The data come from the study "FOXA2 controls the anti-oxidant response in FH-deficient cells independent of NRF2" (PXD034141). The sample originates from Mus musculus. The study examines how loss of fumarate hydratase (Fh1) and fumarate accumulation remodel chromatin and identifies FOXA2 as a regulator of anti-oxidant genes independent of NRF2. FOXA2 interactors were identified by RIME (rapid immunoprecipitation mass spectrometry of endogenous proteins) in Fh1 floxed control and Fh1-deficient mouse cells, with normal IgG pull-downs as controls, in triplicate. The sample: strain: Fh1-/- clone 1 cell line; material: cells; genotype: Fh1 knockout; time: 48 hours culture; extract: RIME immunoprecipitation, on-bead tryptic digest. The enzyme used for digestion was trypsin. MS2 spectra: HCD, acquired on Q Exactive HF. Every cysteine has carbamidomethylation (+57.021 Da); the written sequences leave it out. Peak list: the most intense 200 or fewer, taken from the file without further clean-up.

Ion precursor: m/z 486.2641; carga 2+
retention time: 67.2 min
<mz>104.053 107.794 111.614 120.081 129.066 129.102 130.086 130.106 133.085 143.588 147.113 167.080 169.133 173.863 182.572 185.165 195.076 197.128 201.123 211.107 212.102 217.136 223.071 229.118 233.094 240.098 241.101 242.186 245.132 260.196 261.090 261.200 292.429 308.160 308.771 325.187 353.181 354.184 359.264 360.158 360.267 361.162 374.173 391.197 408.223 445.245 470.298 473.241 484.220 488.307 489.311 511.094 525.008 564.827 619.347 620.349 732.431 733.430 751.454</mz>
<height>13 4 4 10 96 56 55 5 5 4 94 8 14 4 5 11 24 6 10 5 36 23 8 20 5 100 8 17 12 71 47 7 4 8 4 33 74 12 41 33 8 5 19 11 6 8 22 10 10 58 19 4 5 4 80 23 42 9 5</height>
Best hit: (pyro)-QQLMEVLK
Match probability: 0.99
Other contenders: none close
Mods: cyclisation to pyroglutamate on the N-terminus | Elemental formula: C43H74N10O13S | Calculated mass: 970.5158 Da | Intensity explained: 81% | Bonds covered: 6 of 7 | Source protein: Myb-binding protein 1A (Mybbp1a, Q7TPV4) | Organism: Mus musculus | Observed mass: 970.514 Da | Order not fixed by the main ion series: Q1-Q2
Assigned peaks:
104.05 imm(M)
129.10 y_1-H2O
130.09 y_1-NH3
130.11 y_1-H2O M+1
147.11 y_1
201.12 int. EV-CO
211.11 int. EV-H2O
212.10 a_2
217.14 int. LM-CO
223.07 b_2-NH3
229.12 int. EV
233.09 int. ME-CO
240.10 b_2
241.10 b_2 M+1
242.19 y_2-H2O
245.13 int. LM
260.20 y_2
261.09 int. ME
261.20 y_2 M+1
325.19 a_3
353.18 b_3
354.18 b_3 M+1
359.26 y_3
360.16 int. MEV
360.27 y_3 M+1
361.16 int. MEV M+1
374.17 int. LME
470.30 y_4-H2O
473.24 int. LMEV
484.22 b_4
488.31 y_4
489.31 y_4 M+1
619.35 y_5
620.35 y_5 M+1
732.43 y_6
733.43 y_6 M+1